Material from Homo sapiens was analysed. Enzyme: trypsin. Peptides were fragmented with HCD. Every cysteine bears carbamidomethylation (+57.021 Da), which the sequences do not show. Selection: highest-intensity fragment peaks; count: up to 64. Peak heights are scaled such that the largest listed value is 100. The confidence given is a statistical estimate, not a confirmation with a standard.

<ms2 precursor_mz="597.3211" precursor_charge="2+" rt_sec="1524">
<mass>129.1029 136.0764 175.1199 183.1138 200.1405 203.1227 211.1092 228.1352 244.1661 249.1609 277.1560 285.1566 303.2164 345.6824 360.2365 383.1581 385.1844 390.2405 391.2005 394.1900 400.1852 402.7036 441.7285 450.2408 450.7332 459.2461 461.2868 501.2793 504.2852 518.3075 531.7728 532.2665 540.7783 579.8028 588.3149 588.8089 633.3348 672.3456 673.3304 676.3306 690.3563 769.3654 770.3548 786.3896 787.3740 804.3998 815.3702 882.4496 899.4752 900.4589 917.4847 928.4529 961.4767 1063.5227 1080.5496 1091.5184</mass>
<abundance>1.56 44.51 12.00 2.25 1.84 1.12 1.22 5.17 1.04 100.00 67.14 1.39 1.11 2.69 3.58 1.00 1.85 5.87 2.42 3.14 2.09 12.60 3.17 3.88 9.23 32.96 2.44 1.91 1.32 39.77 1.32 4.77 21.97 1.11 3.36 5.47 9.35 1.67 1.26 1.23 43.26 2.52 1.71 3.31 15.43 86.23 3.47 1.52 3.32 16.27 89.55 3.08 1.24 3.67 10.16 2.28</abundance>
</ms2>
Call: LYLNGDGTGKR
Reliability: 0.99
Runners-up: none found
Mods: none
Formula: C51H84N16O17
Precursor mass error: +6.4 ppm
Share of listed intensity explained: 96%
Source protein: TNF receptor-associated factor 1 (TRAF1, Q13077)
Protein positions: 309-319
Organism: Homo sapiens
Identified fragments: 175.1199: y(1), 303.2164: y(2), 360.2365: y(3), 461.2868: y(4), 518.3075: y(5), 633.3348: y(6), 690.3563: y(7), 345.6824: y(7)²⁺, 804.3998: y(8), 402.7036: y(8)²⁺, 917.4847: y(9), 459.2461: y(9)²⁺, 1080.5496: y(10), 540.7783: y(10)²⁺, 277.1560: b(2), 390.2405: b(3), 504.2852: b(4), 676.3306: b(6), 501.2793: y(5)-NH3, 672.3456: y(7)-H2O, 673.3304: y(7)-NH3, 786.3896: y(8)-H2O, 787.3740: y(8)-NH3, 394.1900: y(8)-NH3²⁺, 899.4752: y(9)-H2O, 900.4589: y(9)-NH3, 450.2408: y(9)-H2O²⁺, 450.7332: y(9)-NH3²⁺, 1063.5227: y(10)-NH3, 531.7728: y(10)-H2O²⁺, 532.2665: y(10)-NH3²⁺, 249.1609: a(2), 588.3149: parent-H2O²⁺, 588.8089: parent-NH3²⁺, 200.1405: int. LN-CO, 228.1352: int. LN, 285.1566: int. LNG, 391.2005: int. YLN, 400.1852: int. LNGD, 136.0764: imm. Y